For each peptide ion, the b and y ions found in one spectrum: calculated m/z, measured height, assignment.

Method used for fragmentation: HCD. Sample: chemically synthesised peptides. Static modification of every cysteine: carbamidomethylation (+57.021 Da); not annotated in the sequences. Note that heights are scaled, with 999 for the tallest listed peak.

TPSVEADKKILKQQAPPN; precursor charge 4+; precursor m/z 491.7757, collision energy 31
• 133.061=360 = y1
• 199.108=529 = b2
• 230.114=919 = y2
• 286.140=80 = b3
• 327.166=709 = y3
• 385.208=150 = b4
• 448.253=20 = y8^2
• 478.756=90 = b9^2
• 480.280=50 = b13^3
• 514.251=120 = b5
• 522.966=50 = b14^3
• 535.298=190 = b10^2
• 546.646=999 = b15^3
• 560.321=30 = y15^3
• 578.996=899 = b16^3
• 589.332=40 = y16^3
• 591.840=150 = b11^2
• 621.683=60 = y17^3
• 655.888=30 = b12^2
• 700.315=170 = b7
• 725.922=80 = y13^2
• 790.444=40 = y14^2
• 819.465=120 = b15^2

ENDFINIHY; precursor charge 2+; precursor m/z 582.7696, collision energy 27
• 182.081=20 = y1
• 244.093=90 = b2
• 319.140=420 = y2
• 359.120=110 = b3
• 403.713=30 = y6^2
• 432.224=160 = y3
• 492.233=10 = b8^2
• 506.188=50 = b4
• 518.248=20 = y8^2
• 546.267=999 = y4
• 619.272=20 = b5
• 659.351=839 = y5
• 806.420=270 = y6
• 921.446=330 = y7
• 1035.489=30 = y8

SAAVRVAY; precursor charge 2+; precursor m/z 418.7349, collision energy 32
• 159.076=350 = b2
• 182.081=220 = y1
• 230.114=50 = b3
• 243.145=20 = b5^2
• 253.118=40 = y2
• 485.283=100 = b5
• 508.288=140 = y4
• 584.352=50 = b6
• 607.356=300 = y5
• 655.389=70 = b7
• 678.393=999 = y6
• 749.430=100 = y7

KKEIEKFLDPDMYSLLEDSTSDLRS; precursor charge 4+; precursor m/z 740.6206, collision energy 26
• 106.050=20 = y1
• 129.102=90 = b2^2
• 262.151=80 = y2
• 339.674=20 = y6^2
• 375.235=200 = y3
• 383.190=20 = y7^2
• 490.262=150 = y4
• 505.225=30 = y9^2
• 508.811=30 = b8^2
• 561.767=60 = y10^2
• 566.324=90 = b9^2
• 575.624=90 = b14^3
• 577.294=380 = y5
• 613.318=30 = b15^3
• 628.366=10 = b5
• 651.013=60 = b16^3
• 672.364=60 = b11^2
• 678.342=240 = y6
• 694.027=30 = b17^3
• 732.370=100 = b18^3
• 737.884=190 = b12^2
• 761.380=50 = b19^3
• 765.374=270 = y7
• 819.416=180 = b13^2
• 862.932=500 = b14^2
• 880.401=430 = y8
• 919.474=999 = b15^2
• 976.016=400 = b16^2
• 1009.443=330 = y9
• 1040.537=110 = b17^2
• 1098.051=50 = b18^2
• 1122.527=50 = y10
• 1131.641=40 = b9
• 1141.567=20 = b19^2